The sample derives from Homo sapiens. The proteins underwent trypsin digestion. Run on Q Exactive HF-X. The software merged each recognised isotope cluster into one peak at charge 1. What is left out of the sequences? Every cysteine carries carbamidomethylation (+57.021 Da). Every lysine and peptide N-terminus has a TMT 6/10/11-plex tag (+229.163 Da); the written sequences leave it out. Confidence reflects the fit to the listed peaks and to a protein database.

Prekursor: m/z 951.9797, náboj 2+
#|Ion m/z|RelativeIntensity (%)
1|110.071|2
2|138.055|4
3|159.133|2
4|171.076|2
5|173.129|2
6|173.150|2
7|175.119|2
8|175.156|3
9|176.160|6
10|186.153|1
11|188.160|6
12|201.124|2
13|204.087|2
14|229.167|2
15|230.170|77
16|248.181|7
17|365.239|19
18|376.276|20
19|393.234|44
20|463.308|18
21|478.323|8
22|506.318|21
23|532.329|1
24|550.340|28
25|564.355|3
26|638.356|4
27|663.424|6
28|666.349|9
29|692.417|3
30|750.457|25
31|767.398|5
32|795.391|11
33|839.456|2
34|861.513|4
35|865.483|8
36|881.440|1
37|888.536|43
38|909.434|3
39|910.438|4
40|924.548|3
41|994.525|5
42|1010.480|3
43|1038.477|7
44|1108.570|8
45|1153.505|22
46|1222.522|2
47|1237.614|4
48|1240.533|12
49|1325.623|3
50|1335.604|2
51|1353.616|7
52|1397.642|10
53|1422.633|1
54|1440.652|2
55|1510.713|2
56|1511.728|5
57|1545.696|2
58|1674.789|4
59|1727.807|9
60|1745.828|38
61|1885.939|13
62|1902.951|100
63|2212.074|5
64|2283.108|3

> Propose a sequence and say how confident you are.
{"YICENQ[Deamidated]DSISSK": "almost certain, 99%"}

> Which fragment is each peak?
173.129 SI-CO internal | 201.124 SI internal | 230.170 whole tag | 365.239 a1 | 376.276 y1 | 393.234 b1 | 463.308 y2 | 478.323 a2 | 506.318 b2 | 532.329 y3-H2O | 550.340 y3 | 638.356 a3 | 663.424 y4 | 666.349 b3 | 750.457 y5 | 767.398 a4 | 795.391 b4 | 865.483 y6 | 881.440 a5 | 909.434 b5 | 994.525 y7 | 1010.480 a6 | 1038.477 b6 | 1108.570 y8 | 1153.505 b7 | 1222.522 b8-H2O | 1237.614 y9 | 1240.533 b8 | 1325.623 a9 | 1335.604 b9-H2O | 1353.616 b9 | 1397.642 y10 | 1422.633 b10-H2O | 1440.652 b10 | 1510.713 y11 | 1902.951 p

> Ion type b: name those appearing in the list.
b1, b2, b3, b4, b5, b6, b7, b8, b9 and b10.